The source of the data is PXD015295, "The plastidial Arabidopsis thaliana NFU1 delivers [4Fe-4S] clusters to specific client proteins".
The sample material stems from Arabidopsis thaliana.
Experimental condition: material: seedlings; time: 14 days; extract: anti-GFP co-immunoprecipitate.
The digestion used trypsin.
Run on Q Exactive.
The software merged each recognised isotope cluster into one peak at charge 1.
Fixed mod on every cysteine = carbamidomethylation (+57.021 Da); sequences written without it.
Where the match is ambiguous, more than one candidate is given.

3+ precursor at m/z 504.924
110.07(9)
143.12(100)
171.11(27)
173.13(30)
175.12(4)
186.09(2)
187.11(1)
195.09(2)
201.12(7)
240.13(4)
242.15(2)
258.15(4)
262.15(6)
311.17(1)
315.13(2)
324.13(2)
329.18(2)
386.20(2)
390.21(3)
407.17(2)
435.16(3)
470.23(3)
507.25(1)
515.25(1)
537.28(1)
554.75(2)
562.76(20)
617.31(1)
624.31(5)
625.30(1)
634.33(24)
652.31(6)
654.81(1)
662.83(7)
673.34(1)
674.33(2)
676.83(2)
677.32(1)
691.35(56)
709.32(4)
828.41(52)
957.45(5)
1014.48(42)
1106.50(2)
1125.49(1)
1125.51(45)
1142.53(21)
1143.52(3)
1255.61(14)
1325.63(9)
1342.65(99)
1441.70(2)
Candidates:
1) AVSLQGQ(+0.98)HGPFQSR (0.98)
Modifications: deamidation on Q7
Formula: C65H101N21O21
Matched intensity: 94%
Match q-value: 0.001
Peak annotations: 110.07 (immonium H); 143.12 (a2); 171.11 (b2); 173.13 (int(SL-CO)); 175.12 (y1); 186.09 (int(QG)); 187.11 (int(VS)); 195.09 (int(HG)); 201.12 (int(SL)); 240.13 (b3-H2O); 242.15 (int(LQ)); 258.15 (b3); 262.15 (y2); 311.17 (int(SLQ-H2O)); 315.13 (int(QGQ(+0.98))); 324.13 (int(GQ(+0.98)H)); 329.18 (int(SLQ)); 386.20 (int(SLQG)); 390.21 (y3); 470.23 (y8-H2O++); 537.28 (y4); 562.76 (y10-H2O++); 617.31 (y5-NH3); 634.33 (y5); 662.83 (y12-H2O++); 673.34 (y6-H2O); 674.33 (y6-NH3); 691.35 (y6); 828.41 (y7); 957.45 (y8); 1014.48 (y9); 1125.51 (y10-NH3); 1142.53 (y10); 1255.61 (y11); 1325.63 (y12-NH3); 1342.65 (y12)